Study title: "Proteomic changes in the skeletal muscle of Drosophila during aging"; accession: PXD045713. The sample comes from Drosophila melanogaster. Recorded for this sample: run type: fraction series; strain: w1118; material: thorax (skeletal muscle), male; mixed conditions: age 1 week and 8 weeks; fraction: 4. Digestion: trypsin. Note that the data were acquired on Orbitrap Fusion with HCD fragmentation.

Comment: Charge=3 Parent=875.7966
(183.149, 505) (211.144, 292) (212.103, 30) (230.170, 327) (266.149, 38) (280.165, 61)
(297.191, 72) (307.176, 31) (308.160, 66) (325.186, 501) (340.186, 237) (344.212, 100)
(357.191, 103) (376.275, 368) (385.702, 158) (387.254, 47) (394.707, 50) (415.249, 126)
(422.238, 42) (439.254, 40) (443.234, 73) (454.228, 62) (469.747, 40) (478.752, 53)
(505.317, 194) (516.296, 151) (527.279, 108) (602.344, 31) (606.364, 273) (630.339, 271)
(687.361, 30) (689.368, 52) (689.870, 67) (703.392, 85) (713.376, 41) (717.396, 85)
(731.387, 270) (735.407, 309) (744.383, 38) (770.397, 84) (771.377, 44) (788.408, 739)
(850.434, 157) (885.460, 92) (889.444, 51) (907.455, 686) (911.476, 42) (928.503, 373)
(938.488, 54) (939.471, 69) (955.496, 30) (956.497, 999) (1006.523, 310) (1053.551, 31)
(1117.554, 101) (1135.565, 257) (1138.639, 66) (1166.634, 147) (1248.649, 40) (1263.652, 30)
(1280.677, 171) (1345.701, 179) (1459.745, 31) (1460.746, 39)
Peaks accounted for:
| m/z | ion |
|---|---|
| 376.275 | y1 +K[TMT6plex] |
| 505.317 | y2 +E |
| 606.364 | y3 +T |
| 735.407 | y4 +E |
| 850.434 | y5 +D |
| 907.455 | y6 +G |
| 454.228 | y6++ |
| 1006.523 | y7 +V |
| 1135.565 | y8 +E |
| 1248.649 | y9 +I |
| 1345.701 | y10 +P |
| 1459.745 | y11 +N |
| 344.212 | b1 +[TMT6plex]-N |
| 415.249 | b2 +A |
| 516.296 | b3 +T |
| 630.339 | b4 +N |
| 731.387 | b5 +T |
| 788.408 | b6 +G |
| 885.460 | b7 +P |
| 956.497 | b8 +A |
| 1053.551 | b9 +P |
| 1166.634 | b10 +I |
| 1280.677 | b11 +N |
| 717.396 | y4-H2O |
| 889.444 | y6-H2O |
| 1117.554 | y8-H2O |
| 713.376 | b5-H2O |
| 770.397 | b6-H2O |
| 771.377 | b6-NH3 |
| 938.488 | b8-H2O |
| 939.471 | b8-NH3 |
| 1263.652 | b11-NH3 |
| 387.254 | a2 |
| 602.344 | a4 |
| 703.392 | a5 |
| 928.503 | a8 |
| 1138.639 | a10 |
| 183.149 | internal-PI-CO |
| 211.144 | internal-PI |
| 212.103 | internal-NP |
| 266.149 | internal-PAP |
| 325.186 | internal-PIN |
| 340.186 | internal-PIE |
| 422.238 | internal-PINP |
| 439.254 | internal-PIEV |
| 230.170 | intact tag |
| 1460.746 | y11 iso1 |
ID: [TMT6plex]-NATNTGPAPINPIEVGDETEK[TMT6plex] 99%
Modifications: a TMT 6/10/11-plex tag on the N-terminus and a TMT 6/10/11-plex tag on K21; Formula: C107[13C]8H187N27[15N]2O40; Monoisotopic mass: 2624.3699 Da; Error: -0.7 ppm; Matched intensity: 90%; Bond coverage: 20 of 20; Taxon: Drosophila melanogaster; Neutral mass: 2624.368 Da; Order not shown by the fragments: none